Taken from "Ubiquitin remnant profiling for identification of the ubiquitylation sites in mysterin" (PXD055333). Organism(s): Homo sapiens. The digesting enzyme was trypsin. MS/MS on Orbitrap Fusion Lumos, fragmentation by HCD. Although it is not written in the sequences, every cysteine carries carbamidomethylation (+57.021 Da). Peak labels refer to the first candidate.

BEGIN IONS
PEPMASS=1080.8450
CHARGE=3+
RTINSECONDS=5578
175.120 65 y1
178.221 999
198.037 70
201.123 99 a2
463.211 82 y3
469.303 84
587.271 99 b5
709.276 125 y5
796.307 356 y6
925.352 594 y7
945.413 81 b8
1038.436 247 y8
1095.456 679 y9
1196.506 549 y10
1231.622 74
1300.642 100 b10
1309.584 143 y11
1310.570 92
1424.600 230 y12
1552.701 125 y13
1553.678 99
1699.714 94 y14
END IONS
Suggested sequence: DLTQEQTEK[GG]LLQFQDLTGIESMDQCR 99%
Mods: a diglycine remnant of ubiquitin on K9
Molecular formula: C134H218N38O51S2
Calculated mass: 3239.5075 Da
Explained intensity: 72%
Cleavages seen: 15 of 25
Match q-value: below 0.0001
Protein match: FAS-associated factor 2 (FAF2, Q96CS3)
Location: 8-33
Order not fixed by the main ion series: D1-E5, Q6-E8, K9-L10, L11-Q12, M22-D23, Q24-C25